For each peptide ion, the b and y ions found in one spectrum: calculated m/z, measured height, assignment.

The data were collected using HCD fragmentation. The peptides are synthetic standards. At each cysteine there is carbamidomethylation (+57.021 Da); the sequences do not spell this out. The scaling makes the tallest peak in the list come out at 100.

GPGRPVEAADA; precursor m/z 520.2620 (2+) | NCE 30
155.081	6 b2
205.082	100 y2
212.103	2 b3
276.119	11 y3
282.666	1 b6^2
347.188	13 b7^2
368.204	18 b4
382.706	66 b8^2
418.225	58 b9^2
475.738	69 b10^2
491.751	3 y10^2
564.325	24 b6
672.320	3 y7
693.368	46 b7
764.405	56 b8
835.442	92 b9
885.442	7 y9
950.469	17 b10

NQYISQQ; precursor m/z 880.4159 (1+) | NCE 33
147.076	9 y1
243.109	92 b2
275.135	6 y2
362.167	10 y3
406.172	100 b3
475.251	3 y4
519.256	9 b4
606.288	4 b5

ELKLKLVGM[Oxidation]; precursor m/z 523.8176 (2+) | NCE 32
166.053	68 y1
223.075	100 y2
243.134	9 b2
322.143	24 y3
371.229	3 b3
402.754	38 y7^2
435.227	9 y4
459.296	18 y8^2
484.313	12 b4
563.322	44 y5
612.408	18 b5
676.406	71 y6
725.492	6 b6
804.501	44 y7
824.560	15 b7
881.582	9 b8

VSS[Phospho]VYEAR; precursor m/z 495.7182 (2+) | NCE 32
175.119	8 y1
187.108	15 b2
246.156	29 y2
269.635	10 y4^2
354.106	3 b3
375.199	24 y3
538.262	100 y4
637.330	21 y5
804.329	11 y6
891.361	6 y7

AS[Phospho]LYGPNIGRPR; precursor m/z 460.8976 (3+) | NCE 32
175.119	12 y1
239.043	2 b2
272.172	7 y2
299.693	2 y5^2
356.714	2 y6^2
405.241	29 y7^2
433.751	95 y8^2
485.294	5 y4
515.283	100 y9^2
571.825	9 y10^2
598.378	3 y5
712.421	2 y6
809.474	3 y7
866.495	5 y8

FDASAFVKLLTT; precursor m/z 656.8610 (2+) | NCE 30
120.066	25 y1
221.113	44 y2
263.103	100 b2
334.140	37 b3
411.260	1 y7^2
421.172	11 b4
447.281	2 y4
490.266	2 b9^2
492.209	11 b5
575.376	27 y5
597.332	3 b11^2
674.445	21 y6
738.346	6 b7
821.513	25 y7
892.550	12 y8
979.525	22 b9
1050.619	9 y10
1092.609	15 b10
1165.646	4 y11

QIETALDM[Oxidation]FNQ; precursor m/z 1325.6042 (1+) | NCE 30
242.150	49 b2
261.119	66 y2
371.193	43 b3
408.188	54 y3
472.240	51 b4
543.277	100 b5
555.223	34 y4
771.388	80 b7
783.334	37 y6
854.371	37 y7
918.424	34 b8

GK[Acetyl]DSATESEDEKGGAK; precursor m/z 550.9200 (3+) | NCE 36
147.113	17 y1
218.150	11 y2
228.134	62 b2
275.171	4 y3
332.193	37 y4
343.161	23 b3
460.288	22 y5
460.720	16 y9^2
525.241	10 y10^2
575.765	33 y11^2
589.330	27 y6
602.278	8 b6
611.283	18 y12^2
654.799	9 y13^2
704.357	38 y7
712.313	23 y14^2
833.400	26 y8
920.432	100 y9
1049.475	43 y10
1150.522	35 y11
1221.559	3 y12

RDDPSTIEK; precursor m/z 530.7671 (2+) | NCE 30
147.113	39 y1
272.135	7 b2
276.155	36 y2
387.162	100 b3
389.239	11 y3
571.247	7 b5
672.295	43 b6
674.372	57 y6
785.379	43 b7
914.421	46 b8

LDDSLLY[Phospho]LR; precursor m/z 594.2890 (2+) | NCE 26
175.119	6 y1
229.118	33 b2
288.203	11 y2
344.145	20 b3
379.204	3 y5^2
431.177	19 b4
480.234	3 y7^2
531.233	48 y3
537.747	2 y8^2
544.261	14 b5
644.317	100 y4
657.345	4 b6
757.401	34 y5
844.433	32 y6
900.375	1 b7
959.460	57 y7
1074.487	32 y8

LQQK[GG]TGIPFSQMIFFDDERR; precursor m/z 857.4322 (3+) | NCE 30
166.114	4 y2^2
175.119	10 y1
230.635	6 y3^2
242.150	29 b2
288.148	6 y4^2
331.220	7 y2
370.208	7 b3
492.730	6 y7^2
575.290	5 y4
612.346	7 b4
713.394	6 b5
844.398	100 y13^2
883.500	7 b7
900.941	9 y14^2
929.451	45 y15^2
979.975	83 y16^2
1101.044	35 y17^2
1120.538	6 b18^2
1165.073	30 y18^2